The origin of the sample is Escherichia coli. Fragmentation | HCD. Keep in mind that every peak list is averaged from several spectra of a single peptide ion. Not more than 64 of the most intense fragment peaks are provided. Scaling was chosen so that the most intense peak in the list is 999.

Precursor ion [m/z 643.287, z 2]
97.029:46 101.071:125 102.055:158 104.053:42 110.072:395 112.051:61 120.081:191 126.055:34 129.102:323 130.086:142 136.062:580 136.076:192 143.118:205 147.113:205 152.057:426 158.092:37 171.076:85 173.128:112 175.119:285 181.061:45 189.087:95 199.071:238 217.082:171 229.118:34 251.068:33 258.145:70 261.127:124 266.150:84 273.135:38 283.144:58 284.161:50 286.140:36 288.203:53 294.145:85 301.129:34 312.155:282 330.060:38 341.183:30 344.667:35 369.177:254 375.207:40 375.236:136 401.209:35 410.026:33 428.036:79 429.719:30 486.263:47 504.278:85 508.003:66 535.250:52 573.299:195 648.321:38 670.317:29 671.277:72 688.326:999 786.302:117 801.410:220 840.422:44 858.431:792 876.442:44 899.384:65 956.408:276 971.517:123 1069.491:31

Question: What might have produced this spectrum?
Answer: ESLGLDS[Phospho]ESIR
Certainty: 0.99

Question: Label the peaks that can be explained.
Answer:
102.055,a1
158.092,y1-17
175.119,y1
189.087,a2
199.071,b2-18
217.082,b2
229.118,int(LD)
258.145,int(SLG)
286.140,int(GLD)
288.203,y2
312.155,b3-18
344.667,y6-98^2+
369.177,b4-18
375.236,y3
401.209,y7-98^2+
429.719,y8-98^2+
486.263,y4-18
504.278,y4
535.250,y9^2+
573.299,y5-98
671.277,y5
688.326,y6-98
786.302,y6
801.410,y7-98
858.431,y8-98
899.384,y7
956.408,y8
971.517,y9-98
1069.491,y9

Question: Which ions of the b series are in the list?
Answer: b2.